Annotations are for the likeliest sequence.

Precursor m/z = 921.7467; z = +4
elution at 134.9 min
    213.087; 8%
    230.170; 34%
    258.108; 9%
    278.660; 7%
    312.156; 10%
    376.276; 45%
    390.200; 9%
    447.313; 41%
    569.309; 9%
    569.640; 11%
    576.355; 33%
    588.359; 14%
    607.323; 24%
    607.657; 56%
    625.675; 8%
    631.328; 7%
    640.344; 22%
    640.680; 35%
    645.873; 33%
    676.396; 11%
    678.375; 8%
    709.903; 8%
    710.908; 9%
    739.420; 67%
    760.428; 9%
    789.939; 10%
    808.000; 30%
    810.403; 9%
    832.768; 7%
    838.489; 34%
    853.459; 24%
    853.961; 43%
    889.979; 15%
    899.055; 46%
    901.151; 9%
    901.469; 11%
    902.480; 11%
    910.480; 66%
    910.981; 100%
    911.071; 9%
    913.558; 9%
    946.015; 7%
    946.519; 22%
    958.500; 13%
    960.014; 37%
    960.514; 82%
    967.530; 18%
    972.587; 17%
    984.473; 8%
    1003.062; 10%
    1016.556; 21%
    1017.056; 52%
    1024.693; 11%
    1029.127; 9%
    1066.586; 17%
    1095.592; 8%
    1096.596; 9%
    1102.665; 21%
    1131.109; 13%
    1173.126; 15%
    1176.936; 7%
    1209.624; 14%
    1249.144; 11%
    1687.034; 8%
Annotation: 376.28: y1 | 447.31: y2 | 576.36: y3 | 739.42: y4 | 838.49: y5 | 967.53: y6 | 1095.59: y7 | 1209.62: y8 | 588.36: b8++ | 645.87: b9++ | 709.90: b10++ | 760.43: b11++ | 853.46: b13++ | 569.31: b13+++ | 910.98: b14++ | 607.66: b14+++ | 960.51: b15++ | 640.68: b15+++ | 1017.06: b16++ | 678.38: b16+++ | 1066.59: b17++ | 1131.11: b18++ | 1173.13: b19-NH3++ | 258.11: int QE | 230.17: cleaved tag | 569.64: b13+++ isotope | 853.96: b13++ isotope | 1096.60: y7 isotope
Sequence: (tmt)-LERPVTHIDQTGEN(deam)VLVETLNQEVYEAK(tmt) (weak, 45%); (tmt)-LERPVTHIDQTGENVLVETLNQEVYEAK(tmt) picked at isotope +1 (very weak, 35%)
Observed mass: 3682.958 Da

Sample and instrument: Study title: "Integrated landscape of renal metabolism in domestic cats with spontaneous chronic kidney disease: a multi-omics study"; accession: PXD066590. Sampled organism(s): Felis catus. Sample conditions: material: kidney medulla. The digest was prepared with trypsin. Instrument used: Orbitrap Fusion Lumos.